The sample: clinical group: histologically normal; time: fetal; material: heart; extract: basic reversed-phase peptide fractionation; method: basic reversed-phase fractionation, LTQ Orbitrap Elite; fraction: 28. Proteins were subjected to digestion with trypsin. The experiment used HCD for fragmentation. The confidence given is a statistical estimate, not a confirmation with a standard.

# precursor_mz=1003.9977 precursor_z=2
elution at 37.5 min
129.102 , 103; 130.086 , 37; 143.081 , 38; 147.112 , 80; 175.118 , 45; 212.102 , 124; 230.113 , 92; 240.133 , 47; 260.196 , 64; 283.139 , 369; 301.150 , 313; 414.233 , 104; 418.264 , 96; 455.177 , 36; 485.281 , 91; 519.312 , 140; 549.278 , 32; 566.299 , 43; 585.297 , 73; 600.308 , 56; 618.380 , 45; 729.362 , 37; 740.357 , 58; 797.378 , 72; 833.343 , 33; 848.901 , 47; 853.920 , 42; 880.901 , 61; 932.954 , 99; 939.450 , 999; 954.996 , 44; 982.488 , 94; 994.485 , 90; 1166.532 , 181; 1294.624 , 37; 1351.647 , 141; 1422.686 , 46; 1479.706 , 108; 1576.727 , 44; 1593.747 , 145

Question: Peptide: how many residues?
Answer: Length: 20 residues.

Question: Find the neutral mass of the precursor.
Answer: The calculation (m/z − 1.00728) × 2 returns 2005.981 Da.

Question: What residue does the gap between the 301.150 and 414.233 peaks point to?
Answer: The gap comes to 113.083. The residue that fits is leucine or isoleucine (L/I), residue mass 113.084.

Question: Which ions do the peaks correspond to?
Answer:
| m/z | ion |
|---|---|
| 147.112 | y1 |
| 260.196 | y2 |
| 418.264 | y4 |
| 519.312 | y5 |
| 618.380 | y6 |
| 994.485 | y9 |
| 1166.532 | y11 |
| 1294.624 | y12 |
| 1351.647 | y13 |
| 1422.686 | y14 |
| 1479.706 | y15 |
| 740.357 | y15(2+) |
| 1593.747 | y16 |
| 797.378 | y16(2+) |
| 853.920 | y17(2+) |
| 932.954 | y19(2+) |
| 143.081 | b1 |
| 230.113 | b2 |
| 301.150 | b3 |
| 414.233 | b4 |
| 585.297 | b6 |
| 129.102 | y1-H2O |
| 130.086 | y1-NH3 |
| 1576.727 | y16-NH3 |
| 212.102 | b2-H2O |
| 283.139 | b3-H2O |

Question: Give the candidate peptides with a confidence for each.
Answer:
- (carb)-VSAINGAGKGDSC(cam)EVTGTIK - near certain

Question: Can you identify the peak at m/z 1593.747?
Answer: The peak at m/z 1593.747 is the ion y16, which here means the last 16 residues (NGAGKGDSCEVTGTIK), charge 1+.